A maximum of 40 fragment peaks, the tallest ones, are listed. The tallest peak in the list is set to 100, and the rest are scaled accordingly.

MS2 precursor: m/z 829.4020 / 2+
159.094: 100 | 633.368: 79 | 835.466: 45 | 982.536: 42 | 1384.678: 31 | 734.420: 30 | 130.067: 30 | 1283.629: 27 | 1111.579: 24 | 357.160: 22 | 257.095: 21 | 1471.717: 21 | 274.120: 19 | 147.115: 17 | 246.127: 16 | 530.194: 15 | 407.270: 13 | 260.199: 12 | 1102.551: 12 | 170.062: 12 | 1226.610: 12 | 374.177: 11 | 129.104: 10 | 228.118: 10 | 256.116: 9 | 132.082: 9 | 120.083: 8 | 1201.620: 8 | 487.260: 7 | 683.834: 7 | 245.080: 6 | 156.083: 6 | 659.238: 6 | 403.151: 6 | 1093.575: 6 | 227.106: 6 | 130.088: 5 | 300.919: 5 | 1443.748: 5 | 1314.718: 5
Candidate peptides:
  WSTGDEFTTPEFIK (almost certain)
Modified residues: none | Molecular formula: C77H108N16O25 | Theoretical neutral mass: 1656.7672 Da | Precursor error: +13.4 ppm | Matched intensity: 79% | Cleavages seen: 12 of 13 | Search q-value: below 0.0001 | Stretches of unproven order: P10-E11
Peak labels: 120.083 is Imm-F, 129.104 is y_1-H2O, 130.088 is y_1-NH3, 147.115 is y_1, 159.094 is Imm-W, 227.106 is int. PE, 245.080 is int. DE, 246.127 is a_2, 260.199 is y_2, 274.120 is b_2, 357.160 is b_3-H2O, 374.177 is int. PEF, 403.151 is int. TGDE, 407.270 is y_3, 487.260 is int. PEFI, 633.368 is y_5, 683.834 is y_12-H2O^2, 734.420 is y_6, 835.466 is y_7, 982.536 is y_8, 1093.575 is y_9-H2O, 1111.579 is y_9, 1226.610 is y_10, 1283.629 is y_11, 1384.678 is y_12, 1471.717 is y_13

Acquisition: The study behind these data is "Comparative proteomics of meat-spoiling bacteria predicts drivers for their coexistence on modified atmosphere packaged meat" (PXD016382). Experimental condition: material: bacterial cells; medium: meat simulation medium; time: exponential growth phase. The proteins underwent trypsin digestion. Instrument used: Q Exactive HF-X. Fragmentation used: HCD.